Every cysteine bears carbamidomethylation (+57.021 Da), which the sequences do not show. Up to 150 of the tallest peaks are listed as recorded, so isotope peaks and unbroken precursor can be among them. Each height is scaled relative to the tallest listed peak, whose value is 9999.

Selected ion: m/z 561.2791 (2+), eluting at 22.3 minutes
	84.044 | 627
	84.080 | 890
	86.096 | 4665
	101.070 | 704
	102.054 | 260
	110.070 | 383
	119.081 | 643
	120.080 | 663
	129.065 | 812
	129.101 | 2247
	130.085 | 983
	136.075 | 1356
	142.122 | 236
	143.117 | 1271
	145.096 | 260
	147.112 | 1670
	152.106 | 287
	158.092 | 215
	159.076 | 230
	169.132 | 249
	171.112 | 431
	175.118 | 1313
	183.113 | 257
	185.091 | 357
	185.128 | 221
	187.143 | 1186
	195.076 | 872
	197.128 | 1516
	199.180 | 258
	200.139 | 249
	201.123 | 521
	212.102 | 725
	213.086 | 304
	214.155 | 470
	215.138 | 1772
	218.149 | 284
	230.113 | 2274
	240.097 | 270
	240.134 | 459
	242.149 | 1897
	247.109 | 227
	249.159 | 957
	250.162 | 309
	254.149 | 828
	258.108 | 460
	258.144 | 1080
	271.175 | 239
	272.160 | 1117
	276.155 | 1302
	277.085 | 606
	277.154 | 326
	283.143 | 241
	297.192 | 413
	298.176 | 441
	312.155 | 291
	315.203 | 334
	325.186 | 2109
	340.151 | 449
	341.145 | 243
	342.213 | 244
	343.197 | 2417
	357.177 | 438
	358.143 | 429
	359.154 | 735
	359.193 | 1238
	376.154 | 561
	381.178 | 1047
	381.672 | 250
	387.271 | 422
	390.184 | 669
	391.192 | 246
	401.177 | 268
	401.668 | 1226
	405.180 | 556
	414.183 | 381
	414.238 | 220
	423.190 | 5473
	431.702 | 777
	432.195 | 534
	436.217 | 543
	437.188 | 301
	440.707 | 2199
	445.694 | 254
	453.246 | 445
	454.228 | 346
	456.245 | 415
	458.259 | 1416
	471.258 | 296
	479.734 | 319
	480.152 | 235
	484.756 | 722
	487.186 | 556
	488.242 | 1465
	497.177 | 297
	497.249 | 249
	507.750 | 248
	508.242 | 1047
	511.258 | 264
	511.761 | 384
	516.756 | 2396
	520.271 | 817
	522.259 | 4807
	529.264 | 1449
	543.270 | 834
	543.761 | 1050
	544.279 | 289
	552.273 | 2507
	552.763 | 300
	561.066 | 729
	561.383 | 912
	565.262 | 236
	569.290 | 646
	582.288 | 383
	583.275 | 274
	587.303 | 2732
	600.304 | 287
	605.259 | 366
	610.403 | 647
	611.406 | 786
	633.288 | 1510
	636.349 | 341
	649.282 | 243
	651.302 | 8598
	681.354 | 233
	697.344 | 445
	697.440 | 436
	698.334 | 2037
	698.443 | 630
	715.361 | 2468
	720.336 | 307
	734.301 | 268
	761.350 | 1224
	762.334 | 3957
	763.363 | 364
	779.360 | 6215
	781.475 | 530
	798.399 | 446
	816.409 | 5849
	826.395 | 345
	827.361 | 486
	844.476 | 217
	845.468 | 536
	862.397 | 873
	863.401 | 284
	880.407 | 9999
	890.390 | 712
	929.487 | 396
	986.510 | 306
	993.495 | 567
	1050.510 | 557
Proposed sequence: AGLTQEVM[Oxidation]EK - 99%
Theoretical neutral mass: 1120.5434 Da | Matched intensity: 74% | Bond coverage: 9 of 9 | Protein: CRM domain-containing protein (KIW84_010981, A0A9D4YLA9) | Position in protein: 237-246 | Organism: Pisum sativum
Explained peaks: 147.112 (y1), 276.155 (y2), 423.190 (y3), 522.259 (y4), 651.302 (y5), 779.360 (y6), 390.184 (y6^2), 880.407 (y7), 440.707 (y7^2), 993.495 (y8), 497.249 (y8^2), 1050.510 (y9), 129.065 (b2), 242.149 (b3), 343.197 (b4), 471.258 (b5), 600.304 (b6), 129.101 (y1-H2O), 130.085 (y1-NH3), 258.144 (y2-H2O), 359.193 (y3-CH4SO), 405.180 (y3-H2O), 458.259 (y4-CH4SO), 587.303 (y5-CH4SO), 633.288 (y5-H2O), 715.361 (y6-CH4SO), 761.350 (y6-H2O), 762.334 (y6-NH3), 381.178 (y6-H2O^2), 381.672 (y6-NH3^2), 816.409 (y7-CH4SO), 862.397 (y7-H2O), 431.702 (y7-H2O^2), 432.195 (y7-NH3^2), 929.487 (y8-CH4SO), 488.242 (y8-H2O^2), 986.510 (y9-CH4SO), 516.756 (y9-H2O^2), 325.186 (b4-H2O), 453.246 (b5-H2O), 454.228 (b5-NH3), 582.288 (b6-H2O), 583.275 (b6-NH3), 681.354 (b7-H2O), 101.070 (a2), 214.155 (a3), 315.203 (a4), 552.273 (parent-H2O^2), 552.763 (parent-NH3^2), 143.117 (GL-CO internal), 171.112 (GL internal), 187.143 (LT-CO internal), 197.128 (LT-H2O internal), 212.102 (TQ-H2O internal), 215.138 (LT internal), 230.113 (TQ internal), 240.097 (QE-H2O internal), 247.109 (VM[Oxidation] internal), 254.149 (GLT-H2O internal), 258.108 (QE internal), 272.160 (GLT internal), 277.085 (M[Oxidation]E internal), 341.145 (TQE-H2O internal), 357.177 (QEV internal), 358.143 (EVM[Oxidation]-H2O internal), 359.154 (TQE internal), 376.154 (EVM[Oxidation] internal), 84.044 (Imm-E-H2O), 84.080 (Imm-K-NH3), 86.096 (Imm-L/I), 102.054 (Imm-E), 863.401 (y7-H2O iso1)

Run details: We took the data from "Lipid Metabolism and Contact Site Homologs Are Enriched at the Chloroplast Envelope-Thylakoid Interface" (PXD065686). Sample from Lathyrus oleraceus. Sample conditions: material: chloroplast membrane fraction; extract: sucrose gradient membrane fraction, in-gel tryptic digest. Peptides were generated by digestion with trypsin. Mass spectrometer used: Orbitrap Eclipse.